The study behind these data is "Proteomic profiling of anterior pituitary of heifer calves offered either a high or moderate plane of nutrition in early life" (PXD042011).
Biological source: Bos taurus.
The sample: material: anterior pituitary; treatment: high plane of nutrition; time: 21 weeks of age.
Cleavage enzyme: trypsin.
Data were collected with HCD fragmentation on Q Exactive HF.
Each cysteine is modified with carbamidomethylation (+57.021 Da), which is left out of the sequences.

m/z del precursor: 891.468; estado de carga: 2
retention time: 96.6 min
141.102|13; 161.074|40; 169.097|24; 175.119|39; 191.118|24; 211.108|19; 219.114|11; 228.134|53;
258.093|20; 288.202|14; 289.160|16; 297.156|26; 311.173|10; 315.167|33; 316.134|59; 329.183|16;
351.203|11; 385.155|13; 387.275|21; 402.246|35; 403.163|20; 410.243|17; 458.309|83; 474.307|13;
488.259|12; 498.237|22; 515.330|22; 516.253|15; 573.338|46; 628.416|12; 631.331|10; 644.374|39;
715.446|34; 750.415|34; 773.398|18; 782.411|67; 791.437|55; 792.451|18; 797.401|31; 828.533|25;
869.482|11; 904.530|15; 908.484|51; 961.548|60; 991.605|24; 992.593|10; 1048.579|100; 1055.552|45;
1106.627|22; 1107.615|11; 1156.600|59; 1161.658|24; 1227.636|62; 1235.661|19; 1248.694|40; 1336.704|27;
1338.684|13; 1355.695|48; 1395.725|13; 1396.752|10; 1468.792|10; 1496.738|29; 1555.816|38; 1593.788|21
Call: AFPAM[Oxidation]SLSGLFAN[Deamidated]AVLR
Confidence: good, 95%
Other candidates: -
Modified residues: oxidation on M5 and deamidation on N13 | Calculated monoisotopic mass: 1780.9182 Da | Bonds covered: 14 of 16 | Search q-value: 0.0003 | Neutral mass: 1780.921 Da | Order not shown by the fragments: A1-F2, P3-A4
Matched peaks: {"175.12": "y1", "191.12": "a2", "219.11": "b2", "288.20": "y2", "316.13": "int PAM[Oxidation]", "387.28": "y3", "403.16": "int PAM[Oxidation]S", "458.31": "y4", "516.25": "int PAM[Oxidation]SL", "573.34": "y5", "644.37": "y6", "750.42": "y15-CH4SO 2+", "773.40": "y15-H2O 2+", "782.41": "y15 2+", "791.44": "y7", "904.53": "y8", "961.55": "y9", "1048.58": "y10", "1161.66": "y11", "1248.69": "y12", "1395.73": "y13"}